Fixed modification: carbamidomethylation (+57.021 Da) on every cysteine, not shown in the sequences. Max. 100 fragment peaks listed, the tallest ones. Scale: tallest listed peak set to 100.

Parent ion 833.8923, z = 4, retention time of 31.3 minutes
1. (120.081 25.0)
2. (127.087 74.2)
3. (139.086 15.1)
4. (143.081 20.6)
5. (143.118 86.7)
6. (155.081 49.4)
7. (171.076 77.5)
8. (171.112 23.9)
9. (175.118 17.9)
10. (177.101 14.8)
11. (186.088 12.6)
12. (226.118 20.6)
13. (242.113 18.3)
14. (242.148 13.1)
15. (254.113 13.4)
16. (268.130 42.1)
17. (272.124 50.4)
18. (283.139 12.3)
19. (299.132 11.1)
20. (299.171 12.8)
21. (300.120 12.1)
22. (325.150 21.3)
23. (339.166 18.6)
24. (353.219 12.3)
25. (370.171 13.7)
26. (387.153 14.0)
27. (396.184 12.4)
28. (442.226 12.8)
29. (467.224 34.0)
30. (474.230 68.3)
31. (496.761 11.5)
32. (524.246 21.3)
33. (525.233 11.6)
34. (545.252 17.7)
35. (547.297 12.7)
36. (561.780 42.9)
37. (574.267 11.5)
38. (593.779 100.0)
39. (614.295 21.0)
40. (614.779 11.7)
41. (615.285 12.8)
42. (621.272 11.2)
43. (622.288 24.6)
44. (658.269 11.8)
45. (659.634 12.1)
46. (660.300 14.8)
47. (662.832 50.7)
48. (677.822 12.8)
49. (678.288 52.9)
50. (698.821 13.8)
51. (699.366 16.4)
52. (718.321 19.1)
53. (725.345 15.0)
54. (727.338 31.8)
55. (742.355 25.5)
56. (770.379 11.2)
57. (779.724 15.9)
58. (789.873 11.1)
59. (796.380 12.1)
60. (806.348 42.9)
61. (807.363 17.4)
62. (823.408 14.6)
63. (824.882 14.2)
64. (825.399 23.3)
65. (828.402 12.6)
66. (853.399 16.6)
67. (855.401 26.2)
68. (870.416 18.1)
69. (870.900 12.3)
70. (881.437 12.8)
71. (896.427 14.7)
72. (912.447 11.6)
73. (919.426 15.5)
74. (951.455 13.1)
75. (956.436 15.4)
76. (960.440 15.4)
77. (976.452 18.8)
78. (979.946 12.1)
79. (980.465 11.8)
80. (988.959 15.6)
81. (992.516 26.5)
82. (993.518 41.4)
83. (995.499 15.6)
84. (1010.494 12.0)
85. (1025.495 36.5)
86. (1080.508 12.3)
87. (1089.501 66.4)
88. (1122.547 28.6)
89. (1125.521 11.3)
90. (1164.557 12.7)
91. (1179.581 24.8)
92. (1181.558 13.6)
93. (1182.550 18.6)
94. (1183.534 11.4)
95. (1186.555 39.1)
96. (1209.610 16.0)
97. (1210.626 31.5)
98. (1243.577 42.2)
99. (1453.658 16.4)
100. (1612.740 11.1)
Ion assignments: 175.12 = y1; 474.23 = y4; 621.27 = y5; 678.29 = y6; 806.35 = y7; 919.43 = y8; 976.45 = y9; 1089.50 = y10; 545.25 = y10++; 1186.56 = y11; 593.78 = y11++; 1243.58 = y12; 622.29 = y12++; 1612.74 = y16; 855.40 = y17++; 171.11 = b2; 442.23 = b5; 1025.50 = y10-CH4SO; 1122.55 = y11-CH4SO; 561.78 = y11-CH4SO++; 1179.58 = y12-CH4SO; 143.12 = a2; 226.12 = internal GPA; 242.11 = internal SGP; 254.11 = internal P[Oxidation]GT-H2O; 268.13 = internal GPP[Oxidation]; 272.12 = internal P[Oxidation]GT; 283.14 = internal QGP; 299.17 = internal GP[Oxidation]K; 300.12 = internal P[Oxidation]GE; 325.15 = internal GPP[Oxidation]G; 339.17 = internal AGPP[Oxidation]; 370.17 = internal P[Oxidation]GAQ; 387.15 = internal P[Oxidation]GTD; 467.22 = internal PP[Oxidation]GAQ; 524.25 = internal PP[Oxidation]GAQG
Suggested sequence: GLP[Oxidation]GTP[Oxidation]GTDGP[Oxidation]KGASGPAGPP[Oxidation]GAQGPP[Oxidation]GLQGM[Oxidation]P[Oxidation]GER
P(correct): 0.15
Could also be: GLP[Oxidation]GTP[Oxidation]GTDGPKGASGP[Oxidation]AGPP[Oxidation]GAQGPP[Oxidation]GLQGM[Oxidation]P[Oxidation]GER (prob. 0.15); anything else (prob. 0.70)

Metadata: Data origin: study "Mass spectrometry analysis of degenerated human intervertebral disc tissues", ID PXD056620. Origin (species): Homo sapiens. Experimental condition: material: intervertebral disc; clinical group: degenerative disc disease. Proteins were digested with trypsin. Acquired on Q Exactive HF with HCD.